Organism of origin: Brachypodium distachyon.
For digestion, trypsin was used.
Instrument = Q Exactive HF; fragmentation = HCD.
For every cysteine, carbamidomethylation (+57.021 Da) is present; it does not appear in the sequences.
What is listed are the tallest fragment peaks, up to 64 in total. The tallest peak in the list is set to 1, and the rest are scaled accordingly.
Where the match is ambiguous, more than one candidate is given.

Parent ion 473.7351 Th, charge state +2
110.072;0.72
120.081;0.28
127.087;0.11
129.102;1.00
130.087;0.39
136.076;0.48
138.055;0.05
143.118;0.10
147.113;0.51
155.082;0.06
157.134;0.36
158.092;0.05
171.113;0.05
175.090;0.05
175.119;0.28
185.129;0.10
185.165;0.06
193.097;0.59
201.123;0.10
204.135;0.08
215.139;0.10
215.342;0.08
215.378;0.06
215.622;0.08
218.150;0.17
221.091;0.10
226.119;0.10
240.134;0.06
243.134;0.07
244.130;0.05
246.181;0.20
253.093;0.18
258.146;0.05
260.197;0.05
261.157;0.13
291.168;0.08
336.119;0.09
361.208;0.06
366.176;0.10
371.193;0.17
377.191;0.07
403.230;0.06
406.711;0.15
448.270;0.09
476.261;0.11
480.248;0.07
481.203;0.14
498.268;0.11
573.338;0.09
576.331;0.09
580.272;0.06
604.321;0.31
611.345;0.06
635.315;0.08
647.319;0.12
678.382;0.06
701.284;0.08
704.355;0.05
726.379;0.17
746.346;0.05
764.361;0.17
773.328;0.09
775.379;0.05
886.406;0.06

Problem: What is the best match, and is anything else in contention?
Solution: GYDLHDVK
Estimated confidence: 99%

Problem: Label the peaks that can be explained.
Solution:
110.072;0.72 imm. H
120.081;0.28 unknown
127.087;0.11 unknown
129.102;1.00 y1-H2O
130.087;0.39 y1-NH3
136.076;0.48 imm. Y
138.055;0.05 unknown
143.118;0.10 unknown
147.113;0.51 y1
155.082;0.06 unknown
157.134;0.36 unknown
158.092;0.05 unknown
171.113;0.05 unknown
175.090;0.05 unknown
175.119;0.28 unknown
185.129;0.10 unknown
185.165;0.06 unknown
193.097;0.59 a2
201.123;0.10 unknown
204.135;0.08 unknown
215.139;0.10 unknown
215.342;0.08 unknown
215.378;0.06 unknown
215.622;0.08 unknown
218.150;0.17 unknown
221.091;0.10 b2
226.119;0.10 unknown
240.134;0.06 unknown
243.134;0.07 unknown
244.130;0.05 unknown
246.181;0.20 y2
253.093;0.18 unknown
258.146;0.05 unknown
260.197;0.05 unknown
261.157;0.13 unknown
291.168;0.08 unknown
336.119;0.09 b3
361.208;0.06 y3
366.176;0.10 int(DLH)
371.193;0.17 unknown
377.191;0.07 unknown
403.230;0.06 unknown
406.711;0.15 unknown
448.270;0.09 unknown
476.261;0.11 unknown
480.248;0.07 unknown
481.203;0.14 int(DLHD)
498.268;0.11 y4
573.338;0.09 unknown
576.331;0.09 unknown
580.272;0.06 unknown
604.321;0.31 unknown
611.345;0.06 y5
635.315;0.08 unknown
647.319;0.12 unknown
678.382;0.06 unknown
701.284;0.08 b6
704.355;0.05 unknown
726.379;0.17 y6
746.346;0.05 unknown
764.361;0.17 unknown
773.328;0.09 unknown
775.379;0.05 unknown
886.406;0.06 unknown